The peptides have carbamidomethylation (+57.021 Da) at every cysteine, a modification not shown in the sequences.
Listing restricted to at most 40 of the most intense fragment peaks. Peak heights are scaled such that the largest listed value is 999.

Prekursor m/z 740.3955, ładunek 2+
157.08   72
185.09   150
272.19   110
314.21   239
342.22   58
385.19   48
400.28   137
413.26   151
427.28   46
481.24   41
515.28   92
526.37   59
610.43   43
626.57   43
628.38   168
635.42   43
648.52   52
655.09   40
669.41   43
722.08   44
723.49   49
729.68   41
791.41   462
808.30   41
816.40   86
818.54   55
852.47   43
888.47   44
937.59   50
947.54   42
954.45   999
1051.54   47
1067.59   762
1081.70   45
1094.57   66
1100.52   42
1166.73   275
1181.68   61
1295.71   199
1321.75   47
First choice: ALEVLYYLDQPR
Est. probability: 0.99
Chemical formula: C69H106N16O20
Monoisotopic mass: 1478.7769 Da
Matched intensity: 78%
Bond coverage: 9 of 11
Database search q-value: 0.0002
Measured neutral mass: 1478.776 Da
What each peak is:
| m/z | ion |
|---|---|
| 954.45 | y7 |
| 1067.59 | y8 |
| 791.41 | y6 |
| 1166.73 | y9 |
| 314.21 | b3 |
| 1295.71 | y10 |
| 628.38 | y5 |
| 413.26 | b4 |
| 185.09 | b2 |
| 400.28 | y3 |
| 272.19 | y2 |
| 515.28 | y4 |
| 526.37 | b5 |
| 648.52 | y10^2 |
| 385.19 | a4 |
| 852.47 | b7 |
| 610.43 | y5-18 |
| 947.54 | b8-18 |

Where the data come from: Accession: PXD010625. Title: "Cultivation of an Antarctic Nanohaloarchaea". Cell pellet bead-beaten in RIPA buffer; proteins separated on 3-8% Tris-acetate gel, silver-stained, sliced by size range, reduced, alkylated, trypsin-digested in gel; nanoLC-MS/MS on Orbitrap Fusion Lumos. The sample: run type: fraction series; organism: Candidatus Nanohaloarchaeum antarcticus with Halorubrum lacusprofundi (enrichment co-culture); material: cells (whole cell protein extract); extract: SDS-PAGE gel slice, in-gel trypsin digest; fraction: gel slice below 52 kDa. Protease: trypsin. The data come from Orbitrap Fusion Lumos. Fragment m/z values are accurate only to about 0.5.